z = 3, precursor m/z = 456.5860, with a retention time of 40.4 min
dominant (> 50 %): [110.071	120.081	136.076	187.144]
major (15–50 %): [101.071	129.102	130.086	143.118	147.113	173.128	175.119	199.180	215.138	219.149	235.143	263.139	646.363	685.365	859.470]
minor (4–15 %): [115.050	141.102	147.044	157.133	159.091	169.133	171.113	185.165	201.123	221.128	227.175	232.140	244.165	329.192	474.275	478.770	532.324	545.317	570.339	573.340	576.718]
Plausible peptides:
* VYVFGGVTAK[+114.0429]GR (secure)
Mass error: +0.3 ppm
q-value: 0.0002
Order not fixed by the main ion series: V1-Y2, V3-F4, G5-V7
Assigned peaks:
120.081	imm F
136.076	imm Y
175.119	y1
232.140	y2
235.143	a2
263.139	b2
474.275	y3
545.317	y4
646.363	y5
859.470	y8

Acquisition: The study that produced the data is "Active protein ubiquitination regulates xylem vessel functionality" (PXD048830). Biological source: Arabidopsis thaliana. Sample conditions: material: seedling; treatment: dexamethasone (DEX); dose: 10 uM; time: 6 h; medium: Murashige and Skoog medium; extract: ubiquitin remnant (K-ε-GG) peptide immunoprecipitation. The digest was prepared with trypsin. Acquired on Q Exactive Plus with HCD.